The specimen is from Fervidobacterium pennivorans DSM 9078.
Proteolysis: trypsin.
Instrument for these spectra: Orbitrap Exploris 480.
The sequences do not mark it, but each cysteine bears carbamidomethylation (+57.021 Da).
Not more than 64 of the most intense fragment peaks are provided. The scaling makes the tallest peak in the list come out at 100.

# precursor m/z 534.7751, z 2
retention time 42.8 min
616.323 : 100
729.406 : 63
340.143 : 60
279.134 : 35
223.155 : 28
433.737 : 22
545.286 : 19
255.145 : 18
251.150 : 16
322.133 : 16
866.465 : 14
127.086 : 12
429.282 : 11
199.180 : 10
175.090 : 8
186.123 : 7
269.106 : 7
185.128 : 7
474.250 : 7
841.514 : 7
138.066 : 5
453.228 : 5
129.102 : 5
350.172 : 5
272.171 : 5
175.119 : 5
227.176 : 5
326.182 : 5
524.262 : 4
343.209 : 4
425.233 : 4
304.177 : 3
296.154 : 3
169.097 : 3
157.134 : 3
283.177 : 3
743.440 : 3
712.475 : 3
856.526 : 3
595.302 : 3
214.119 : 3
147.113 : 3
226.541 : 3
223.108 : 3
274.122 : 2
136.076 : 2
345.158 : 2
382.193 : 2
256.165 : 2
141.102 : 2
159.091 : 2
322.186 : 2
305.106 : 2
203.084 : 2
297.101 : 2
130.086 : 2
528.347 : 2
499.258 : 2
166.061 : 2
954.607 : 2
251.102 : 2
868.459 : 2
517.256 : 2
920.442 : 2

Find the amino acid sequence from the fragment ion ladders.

The precursor at m/z 534.7751 with charge 2+ has a neutral mass of 1067.536 Da.

Series: y; read from: C-terminus; start: water plus a proton (19.018):
y1 175.119: +156.101 = R
y2 272.171: +97.052 = P
y3 343.209: +71.038 = A
y4 474.250: +131.041 = M
y5 545.286: +71.036 = A
y6 616.323: +71.037 = A
y7 729.406: +113.083 = L/I
y8 866.465: +137.059 = H
From the last y ion to the whole peptide (MH+): 202.08 = a gap, perhaps A + M, or D + S, or T + T

b ladder, read from the N-terminal end, beginning with a proton (1.007):
b2 203.084: +202.077 = a gap, perhaps A + M, or D + S, or T + T
b3 340.143: +137.059 = H
b4 453.228: +113.085 = L/I
b5 524.262: +71.034 = A
b6 595.302: +71.040 = A

What the steps support is {202.077}HLAAMAPR; they leave the rest open. Leu and Ile weigh the same, so both are written L.

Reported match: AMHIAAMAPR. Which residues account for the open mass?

The gap of 202.077 is AM, calculated 202.078.
Whole peptide: calculated 1067.537 Da, measured 1067.536.

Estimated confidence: 0.99
Fragment assignments: [(141.102, "internal-AP-CO"), (157.134, "internal-IA-CO"), (169.097, "internal-AP"), (175.090, "a2"), (175.119, "y1"), (185.128, "internal-IA"), (203.084, "b2"), (223.155, "internal-HI-CO"), (251.150, "internal-HI"), (255.145, "y2-NH3"), (256.165, "internal-IAA"), (269.106, "internal-MH"), (272.171, "y2"), (274.122, "internal-AAM"), (322.133, "b3-H2O"), (322.186, "internal-HIA"), (326.182, "y3-NH3"), (340.143, "b3"), (343.209, "y3"), (345.158, "internal-AAMA"), (382.193, "internal-MHI"), (425.233, "a4"), (433.737, "y8²⁺"), (453.228, "b4"), (474.250, "y4"), (499.258, "y9²⁺"), (524.262, "b5"), (545.286, "y5"), (595.302, "b6"), (616.323, "y6"), (729.406, "y7"), (866.465, "y8")]